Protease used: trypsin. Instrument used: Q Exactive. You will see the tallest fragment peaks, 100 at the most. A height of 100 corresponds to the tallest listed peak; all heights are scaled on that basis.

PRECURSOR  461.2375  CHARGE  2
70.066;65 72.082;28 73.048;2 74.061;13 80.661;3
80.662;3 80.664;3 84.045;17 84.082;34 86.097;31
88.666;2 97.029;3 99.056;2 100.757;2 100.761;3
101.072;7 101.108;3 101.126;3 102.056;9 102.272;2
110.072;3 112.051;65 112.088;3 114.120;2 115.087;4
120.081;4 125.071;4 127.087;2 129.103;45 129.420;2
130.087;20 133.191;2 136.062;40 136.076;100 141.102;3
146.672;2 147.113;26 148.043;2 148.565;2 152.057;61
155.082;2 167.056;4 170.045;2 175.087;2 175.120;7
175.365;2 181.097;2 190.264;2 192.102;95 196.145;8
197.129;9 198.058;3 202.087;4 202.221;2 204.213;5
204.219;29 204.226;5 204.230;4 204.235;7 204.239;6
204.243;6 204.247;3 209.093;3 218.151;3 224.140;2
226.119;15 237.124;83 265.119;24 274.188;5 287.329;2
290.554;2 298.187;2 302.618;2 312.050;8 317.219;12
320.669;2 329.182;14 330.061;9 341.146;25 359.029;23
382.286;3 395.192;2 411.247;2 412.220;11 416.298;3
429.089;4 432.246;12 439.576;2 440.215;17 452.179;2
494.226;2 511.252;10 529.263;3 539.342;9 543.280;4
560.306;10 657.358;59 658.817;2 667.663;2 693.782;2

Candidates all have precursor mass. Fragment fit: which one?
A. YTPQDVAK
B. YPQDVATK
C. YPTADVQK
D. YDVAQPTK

A.

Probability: 0.99
What each peak is:
70.066	immonium P
72.082	immonium V
74.061	immonium T
84.045	immonium Q-NH3
84.082	immonium K-NH3
101.072	immonium Q
101.108	immonium K
129.103	y1-H2O+
130.087	y1-NH3+
136.076	immonium Y
147.113	y1+
218.151	y2+
237.124	a2+
265.119	b2+
317.219	y3+
320.669	y6-NH3++
329.182	y6++
341.146	int(PQD)
432.246	y4+
440.215	int(PQDV)
511.252	int(PQDVA)
543.280	y5-NH3+
560.306	y5+
657.358	y6+